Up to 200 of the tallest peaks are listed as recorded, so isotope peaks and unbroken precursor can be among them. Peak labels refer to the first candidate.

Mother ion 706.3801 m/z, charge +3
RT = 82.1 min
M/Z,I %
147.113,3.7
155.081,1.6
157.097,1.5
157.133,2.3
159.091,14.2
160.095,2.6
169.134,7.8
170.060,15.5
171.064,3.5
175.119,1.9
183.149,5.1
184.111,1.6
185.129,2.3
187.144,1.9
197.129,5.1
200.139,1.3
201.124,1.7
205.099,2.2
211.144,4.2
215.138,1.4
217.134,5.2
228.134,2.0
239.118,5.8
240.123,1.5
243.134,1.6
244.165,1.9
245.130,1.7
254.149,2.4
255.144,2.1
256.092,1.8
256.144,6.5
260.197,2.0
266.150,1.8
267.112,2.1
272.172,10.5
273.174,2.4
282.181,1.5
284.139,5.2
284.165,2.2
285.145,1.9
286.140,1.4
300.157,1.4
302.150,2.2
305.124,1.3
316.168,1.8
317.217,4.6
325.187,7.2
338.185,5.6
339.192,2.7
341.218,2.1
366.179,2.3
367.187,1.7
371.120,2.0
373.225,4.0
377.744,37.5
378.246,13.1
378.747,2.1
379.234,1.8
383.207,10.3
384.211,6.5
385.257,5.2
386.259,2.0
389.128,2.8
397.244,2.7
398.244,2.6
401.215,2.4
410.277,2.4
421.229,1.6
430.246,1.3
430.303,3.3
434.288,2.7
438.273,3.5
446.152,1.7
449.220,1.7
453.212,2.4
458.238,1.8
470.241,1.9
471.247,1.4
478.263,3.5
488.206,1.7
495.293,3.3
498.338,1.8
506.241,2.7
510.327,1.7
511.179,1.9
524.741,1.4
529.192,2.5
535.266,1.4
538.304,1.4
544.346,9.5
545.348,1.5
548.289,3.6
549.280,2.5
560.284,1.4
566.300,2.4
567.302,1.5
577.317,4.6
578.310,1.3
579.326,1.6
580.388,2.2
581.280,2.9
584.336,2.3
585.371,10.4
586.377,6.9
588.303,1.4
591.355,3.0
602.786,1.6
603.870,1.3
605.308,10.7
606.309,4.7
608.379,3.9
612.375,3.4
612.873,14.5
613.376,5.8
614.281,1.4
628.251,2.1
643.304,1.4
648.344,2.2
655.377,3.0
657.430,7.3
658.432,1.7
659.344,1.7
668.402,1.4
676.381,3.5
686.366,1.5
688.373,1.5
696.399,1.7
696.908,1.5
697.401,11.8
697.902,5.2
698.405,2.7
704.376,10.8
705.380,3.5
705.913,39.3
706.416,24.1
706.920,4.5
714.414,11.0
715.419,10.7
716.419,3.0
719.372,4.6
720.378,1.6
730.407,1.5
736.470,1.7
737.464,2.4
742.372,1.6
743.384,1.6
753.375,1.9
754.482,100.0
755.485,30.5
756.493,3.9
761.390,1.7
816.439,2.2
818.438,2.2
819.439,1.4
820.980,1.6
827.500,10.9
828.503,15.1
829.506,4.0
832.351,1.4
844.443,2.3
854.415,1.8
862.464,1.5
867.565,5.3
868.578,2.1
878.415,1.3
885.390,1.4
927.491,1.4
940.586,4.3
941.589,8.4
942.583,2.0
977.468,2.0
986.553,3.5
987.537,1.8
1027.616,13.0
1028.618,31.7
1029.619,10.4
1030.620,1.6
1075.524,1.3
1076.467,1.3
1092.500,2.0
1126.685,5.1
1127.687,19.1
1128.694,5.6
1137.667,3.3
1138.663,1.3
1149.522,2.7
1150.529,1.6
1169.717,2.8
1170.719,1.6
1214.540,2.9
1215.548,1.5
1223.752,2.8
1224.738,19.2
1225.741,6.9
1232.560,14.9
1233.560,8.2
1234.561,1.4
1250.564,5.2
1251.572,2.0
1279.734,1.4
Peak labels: 147.113 y1, 260.197 y2, 317.217 y3, 430.303 y4, 544.346 y5, 657.430 y6, 754.482 y7, 377.744 y7(2+), 867.565 y8, 434.288 y8(2+), 157.097 b2, 254.149 b3, 401.215 b4, 458.238 b5, 605.308 b6, 704.376 b7, 761.390 b8, 977.468 b10, 1092.500 b11, 1149.522 b12, 1250.564 b13, 383.207 b4-H2O, 686.366 b7-H2O, 743.384 b8-H2O, 844.443 b9-H2O, 1232.560 b13-H2O, 373.225 a4, 430.246 a5, 577.317 a6, 676.381 a7, 302.150 internal-GPF, 325.187 internal-PLN, 341.218 internal-LNL, 389.128 internal-GTDD, 438.273 internal-IPLN, 449.220 internal-PFGF, 495.293 internal-PLNLG, 548.289 internal-PFGFV, 608.379 internal-PLNLGL, 378.246 y7(2+) M+1, 378.747 y7(2+) M+2, 545.348 y5 M+1, 606.309 b6 M+1, 658.432 y6 M+1, 705.380 b7 M+1, 755.485 y7 M+1, 756.493 y7 M+2, 1150.529 b12 M+1, 1233.560 b13-H2O M+1, 1234.561 b13-H2O M+2, 1251.572 b13 M+1
Candidates: {"VGPFGFVGTDDGTIPLNLGLK": "high"}
Calculated monoisotopic mass: 2116.1205 Da; Backbone bonds with an ion: 18 of 20; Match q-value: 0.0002; Organism: Psylliodes chrysocephalus; Neutral mass: 2116.118 Da; Residues whose order the peaks leave open: V1-G2, T9-D10
Probable second peptide in the scan: WPVSLLESILPR [z=2] - 175.119 y1, 272.172 y2, 284.139 b2, 385.257 y3, 470.241 b4, 498.338 y4, 585.371 y5, 714.414 y6, 827.500 y7, 940.586 y8, 1027.616 y9, 1126.685 y10

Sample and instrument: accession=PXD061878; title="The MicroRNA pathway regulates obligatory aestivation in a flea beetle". organism=Psylliodes chrysocephalus. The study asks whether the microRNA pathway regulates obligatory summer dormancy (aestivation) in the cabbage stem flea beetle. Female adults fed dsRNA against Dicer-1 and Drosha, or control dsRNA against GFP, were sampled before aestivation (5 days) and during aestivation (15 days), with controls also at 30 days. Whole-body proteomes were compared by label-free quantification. Experimental condition: material: whole body, adult females (pool of 4). Digestion was done with trypsin. Instrument used: Q Exactive. Fragmentation used: HCD.